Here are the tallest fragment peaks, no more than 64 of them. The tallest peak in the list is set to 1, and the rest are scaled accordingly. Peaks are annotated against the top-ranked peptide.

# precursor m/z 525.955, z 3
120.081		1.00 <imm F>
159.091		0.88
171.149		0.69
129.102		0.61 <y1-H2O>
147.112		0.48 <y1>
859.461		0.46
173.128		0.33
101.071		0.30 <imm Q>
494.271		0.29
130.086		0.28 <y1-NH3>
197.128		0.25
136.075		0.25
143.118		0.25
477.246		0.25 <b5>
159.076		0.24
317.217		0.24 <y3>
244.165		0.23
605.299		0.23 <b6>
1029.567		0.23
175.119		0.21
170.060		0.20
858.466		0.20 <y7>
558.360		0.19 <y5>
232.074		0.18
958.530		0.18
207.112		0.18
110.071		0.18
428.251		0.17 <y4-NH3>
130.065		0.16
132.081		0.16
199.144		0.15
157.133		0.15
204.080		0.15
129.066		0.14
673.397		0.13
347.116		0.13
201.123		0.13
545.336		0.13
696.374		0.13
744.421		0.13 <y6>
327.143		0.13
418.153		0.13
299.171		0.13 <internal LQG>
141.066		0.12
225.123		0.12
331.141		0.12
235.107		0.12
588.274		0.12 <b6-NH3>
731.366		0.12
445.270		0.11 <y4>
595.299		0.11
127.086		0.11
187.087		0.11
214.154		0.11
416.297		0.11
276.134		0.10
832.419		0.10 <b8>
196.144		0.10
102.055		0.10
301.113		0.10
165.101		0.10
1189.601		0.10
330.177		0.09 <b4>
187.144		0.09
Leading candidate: KGGSFQLNE[Carbamidomethyl]LQGLK - 0.90
Modified residues: carbamidomethylation on E9 | Molecular formula: C69H114N20O22 | Calculated mass: 1574.8417 Da | Explained intensity: 34% | Backbone bonds with an ion: 9 of 13 | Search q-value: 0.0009 | Taxon: Homo sapiens | Stretches of unproven order: K1-S4, G12-L13

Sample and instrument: Species listed for the study: Mycobacterium tuberculosis and Homo sapiens. Sample conditions: extract: FASP tryptic digest. Proteins were cut into peptides with trypsin. Run on Q Exactive, fragmented with HCD.